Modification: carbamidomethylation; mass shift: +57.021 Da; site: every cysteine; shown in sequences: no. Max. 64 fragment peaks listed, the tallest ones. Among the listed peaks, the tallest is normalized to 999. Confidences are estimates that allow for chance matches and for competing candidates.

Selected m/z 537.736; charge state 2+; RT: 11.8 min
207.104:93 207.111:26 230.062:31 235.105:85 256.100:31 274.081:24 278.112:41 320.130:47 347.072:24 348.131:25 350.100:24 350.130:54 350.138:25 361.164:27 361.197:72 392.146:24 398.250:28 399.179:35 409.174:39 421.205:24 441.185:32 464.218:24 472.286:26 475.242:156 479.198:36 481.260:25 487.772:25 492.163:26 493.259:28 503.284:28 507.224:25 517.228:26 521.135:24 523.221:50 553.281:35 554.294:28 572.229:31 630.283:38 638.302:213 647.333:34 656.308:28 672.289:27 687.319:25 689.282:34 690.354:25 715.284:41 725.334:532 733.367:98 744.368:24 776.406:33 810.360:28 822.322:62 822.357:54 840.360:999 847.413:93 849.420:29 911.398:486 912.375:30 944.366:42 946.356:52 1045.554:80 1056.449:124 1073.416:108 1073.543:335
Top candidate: YADSYNWR, 99%
Theoretical neutral mass: 1073.4567 Da | Taxon: Saccharomyces cerevisiae | Precursor neutral mass: 1073.457 Da | Stretches of unproven order: W7-R8
Fragment annotation: 207.111 a2 | 235.105 b2 | 278.112 int. YN | 361.197 y2 | 475.242 y3 | 638.302 y4 | 725.334 y5 | 822.357 y6-H2O | 840.360 y6 | 911.398 y7

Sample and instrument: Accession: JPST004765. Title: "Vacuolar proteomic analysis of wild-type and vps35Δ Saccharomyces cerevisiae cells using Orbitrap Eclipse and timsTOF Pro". The biological source of the sample is Saccharomyces cerevisiae. Vacuoles isolated from stationary-phase yeast cells; label-free LC-MS/MS acquired on Orbitrap Eclipse and timsTOF Pro for cross-validation. Sample conditions: strain: BY4741; material: isolated vacuoles; genotype: wild type; time: stationary phase. Cleavage enzyme: trypsin.